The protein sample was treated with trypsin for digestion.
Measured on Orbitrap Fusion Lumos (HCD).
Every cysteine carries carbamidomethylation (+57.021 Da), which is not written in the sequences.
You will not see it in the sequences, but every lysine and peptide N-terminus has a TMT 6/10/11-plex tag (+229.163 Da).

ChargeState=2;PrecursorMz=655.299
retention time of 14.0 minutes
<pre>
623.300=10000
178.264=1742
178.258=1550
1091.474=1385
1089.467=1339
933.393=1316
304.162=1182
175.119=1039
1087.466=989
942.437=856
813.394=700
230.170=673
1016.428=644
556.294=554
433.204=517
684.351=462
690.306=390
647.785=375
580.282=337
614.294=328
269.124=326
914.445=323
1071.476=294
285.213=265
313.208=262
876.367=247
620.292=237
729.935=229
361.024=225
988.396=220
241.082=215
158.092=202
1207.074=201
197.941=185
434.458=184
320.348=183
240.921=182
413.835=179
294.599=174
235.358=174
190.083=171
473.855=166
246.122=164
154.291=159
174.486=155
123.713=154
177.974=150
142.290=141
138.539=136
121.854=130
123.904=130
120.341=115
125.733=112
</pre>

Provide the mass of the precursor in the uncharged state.
1308.583 Da. Working: subtract the proton mass 1.00728 from the m/z, then multiply by 2.

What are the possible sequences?
M[Oxidation]GGEQEEER
ID confidence: secure, 99%

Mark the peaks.
623.300	parent-CH4SO++
933.393	y8
304.162	y2
175.119	y1
942.437	b7-CH4SO
813.394	b6-CH4SO
230.170	tag ion
556.294	b4-CH4SO
433.204	y3
684.351	b5-CH4SO
690.306	y5
1071.476	b8-CH4SO
876.367	y7
620.292	b4
158.092	y1-NH3

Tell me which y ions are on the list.
y1, y2, y3, y5, y7 and y8.

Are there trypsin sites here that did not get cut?
Count: 0.

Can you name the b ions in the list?
b4.